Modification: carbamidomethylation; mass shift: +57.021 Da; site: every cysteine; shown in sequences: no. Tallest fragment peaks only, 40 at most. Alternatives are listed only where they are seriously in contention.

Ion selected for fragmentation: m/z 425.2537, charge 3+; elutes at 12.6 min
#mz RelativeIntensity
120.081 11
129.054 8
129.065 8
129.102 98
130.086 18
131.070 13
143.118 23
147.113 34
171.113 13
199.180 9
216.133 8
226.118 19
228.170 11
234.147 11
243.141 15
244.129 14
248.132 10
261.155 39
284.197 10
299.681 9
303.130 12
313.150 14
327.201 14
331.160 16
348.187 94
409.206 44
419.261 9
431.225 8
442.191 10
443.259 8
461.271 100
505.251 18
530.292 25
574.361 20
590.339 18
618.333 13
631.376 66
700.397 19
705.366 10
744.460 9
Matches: {"VKSSQLGIISNK": "99%"}
Chemical formula: C55H100N16O18
Precursor neutral mass: 1272.739 Da
Order not shown by the fragments: V1-K2, S3-Q5
Assignments:
ion	m/z
y1-H2O	129.102
y1-NH3	130.086
int LG-CO	143.118
y1	147.113
int LG	171.113
int KS	216.133
b2	228.170
y2-NH3	244.129
y2	261.155
int LGI	284.197
int SSQ	303.130
y3-NH3	331.160
y3	348.187
int KSSQ	431.225
y4-H2O	443.259
y4	461.271
b5	530.292
y5	574.361
y6	631.376
b7	700.397
y7	744.460

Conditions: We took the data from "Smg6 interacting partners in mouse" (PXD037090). The sample analysed here came from Mus musculus. Conditions of this sample: material: testis lysate; treatment: immunoprecipitation with anti-SMG7. Digestion protease: trypsin. Instrument and fragmentation method: LTQ Orbitrap Elite, HCD.